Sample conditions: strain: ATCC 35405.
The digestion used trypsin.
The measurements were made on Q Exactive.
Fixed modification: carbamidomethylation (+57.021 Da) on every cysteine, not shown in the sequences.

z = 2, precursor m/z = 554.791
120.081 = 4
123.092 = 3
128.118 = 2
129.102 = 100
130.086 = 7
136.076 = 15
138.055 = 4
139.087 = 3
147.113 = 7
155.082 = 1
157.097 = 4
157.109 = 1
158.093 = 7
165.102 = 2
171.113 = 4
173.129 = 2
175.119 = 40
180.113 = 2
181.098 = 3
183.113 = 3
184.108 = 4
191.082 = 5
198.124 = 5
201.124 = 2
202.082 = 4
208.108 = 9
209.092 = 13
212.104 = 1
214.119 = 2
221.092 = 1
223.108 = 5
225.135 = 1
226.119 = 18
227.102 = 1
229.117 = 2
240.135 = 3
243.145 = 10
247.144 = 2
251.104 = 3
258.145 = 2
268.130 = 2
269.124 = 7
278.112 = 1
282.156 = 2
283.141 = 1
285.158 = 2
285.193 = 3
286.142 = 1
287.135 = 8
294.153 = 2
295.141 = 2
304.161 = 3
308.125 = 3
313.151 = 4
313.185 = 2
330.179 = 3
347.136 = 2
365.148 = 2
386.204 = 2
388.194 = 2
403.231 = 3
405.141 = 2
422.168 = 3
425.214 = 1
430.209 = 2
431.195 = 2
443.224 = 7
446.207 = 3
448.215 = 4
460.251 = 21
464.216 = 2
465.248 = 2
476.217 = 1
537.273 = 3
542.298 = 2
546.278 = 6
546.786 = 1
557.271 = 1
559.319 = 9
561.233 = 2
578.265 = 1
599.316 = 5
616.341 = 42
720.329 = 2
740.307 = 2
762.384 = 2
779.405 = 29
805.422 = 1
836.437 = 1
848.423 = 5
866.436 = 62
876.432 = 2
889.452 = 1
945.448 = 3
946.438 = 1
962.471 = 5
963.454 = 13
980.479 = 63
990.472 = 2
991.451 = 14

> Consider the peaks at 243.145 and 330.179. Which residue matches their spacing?
For a gap of 87.034, the match is serine (S), with residue mass 87.032.

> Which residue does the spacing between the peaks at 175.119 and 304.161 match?
Spacing 129.042 -> glutamate (E), residue mass 129.043.

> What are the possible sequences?
KNSYGVGVER (99%)

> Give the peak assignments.
129.102: internal GV-CO | 136.076: immonium Y | 157.097: internal GV | 157.109: y1-H2O | 158.093: y1-NH3 | 175.119: y1 | 201.124: internal VE-CO | 202.082: internal NS | 214.119: internal GVG | 221.092: internal YG | 223.108: internal SY-CO | 225.135: b2-H2O | 226.119: b2-NH3 | 229.117: internal VE | 243.145: b2 | 251.104: internal SY | 268.130: internal GVE-H2O | 286.142: internal GVE | 287.135: y2-NH3 | 304.161: y2 | 308.125: internal SYG | 313.151: b3-NH3 | 313.185: internal GVGV | 330.179: b3 | 347.136: internal NSY-H2O | 365.148: internal NSY | 386.204: y3-NH3 | 403.231: y3 | 422.168: internal NSYG | 443.224: y4-NH3 | 460.251: y4 | 476.217: b4-NH3 | 542.298: y5-NH3 | 546.278: parent-NH3++ | 559.319: y5 | 599.316: y6-NH3 | 616.341: y6 | 762.384: y7-NH3 | 779.405: y7 | 805.422: b8 | 848.423: y8-H2O | 866.436: y8 | 962.471: y9-H2O | 963.454: y9-NH3 | 980.479: y9

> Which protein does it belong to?
Large ribosomal subunit protein bL19 (rplS, Q73PB4), residues 63 to 72.